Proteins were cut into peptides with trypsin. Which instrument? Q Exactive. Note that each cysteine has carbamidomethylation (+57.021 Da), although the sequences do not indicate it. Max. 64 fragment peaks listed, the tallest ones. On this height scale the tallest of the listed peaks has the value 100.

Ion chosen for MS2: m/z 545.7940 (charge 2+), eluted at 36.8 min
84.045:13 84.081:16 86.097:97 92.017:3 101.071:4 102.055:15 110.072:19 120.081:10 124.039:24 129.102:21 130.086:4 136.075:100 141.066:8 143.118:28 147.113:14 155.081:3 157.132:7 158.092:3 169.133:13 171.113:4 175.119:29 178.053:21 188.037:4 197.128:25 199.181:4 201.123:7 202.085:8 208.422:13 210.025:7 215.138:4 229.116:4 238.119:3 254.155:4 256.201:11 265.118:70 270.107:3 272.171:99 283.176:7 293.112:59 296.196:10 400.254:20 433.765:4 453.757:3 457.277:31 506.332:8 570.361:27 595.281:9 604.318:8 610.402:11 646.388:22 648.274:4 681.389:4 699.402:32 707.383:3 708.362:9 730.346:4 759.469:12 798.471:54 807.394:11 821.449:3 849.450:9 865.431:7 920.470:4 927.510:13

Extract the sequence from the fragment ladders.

The neutral mass of the precursor (m/z 545.7940, 2+) is 1089.573 Da.

y series, reading in from the C-terminus, initial value water plus a proton (19.018):
y1 147.113: +128.095 = K
y(n) 400.254: +253.141 = a gap that fits P + R (order open)
y(n) 457.277: +57.023 = G
y(n) 570.361: +113.084 = L/I
y(n) 699.402: +129.041 = E
y(n) 798.471: +99.069 = V
y(n) 927.510: +129.039 = E
The whole peptide (MH+) lies 163.07 above the last y ion, matching Y

Result: YEVELG(253.141 Da)K, incomplete where a mass is shown. L is written for L/I.

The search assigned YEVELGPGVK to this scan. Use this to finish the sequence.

- PGV: calculated 253.143, observed 253.141
Calculated mass 1089.571 Da; observed 1089.573 Da.

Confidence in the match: 99%
Fragment assignments:
84.05	immonium E-H2O
84.08	immonium K-NH3
86.10	immonium L/I
102.06	immonium E
129.10	y1-H2O
130.09	y1-NH3
136.08	immonium Y
143.12	internal-LG-CO
147.11	y1
155.08	internal-GP
171.11	internal-LG
201.12	internal-EV-CO
229.12	internal-EV
265.12	a2
293.11	b2
400.25	y4
457.28	y5
570.36	y6
681.39	y7-H2O
699.40	y7
798.47	y8
927.51	y9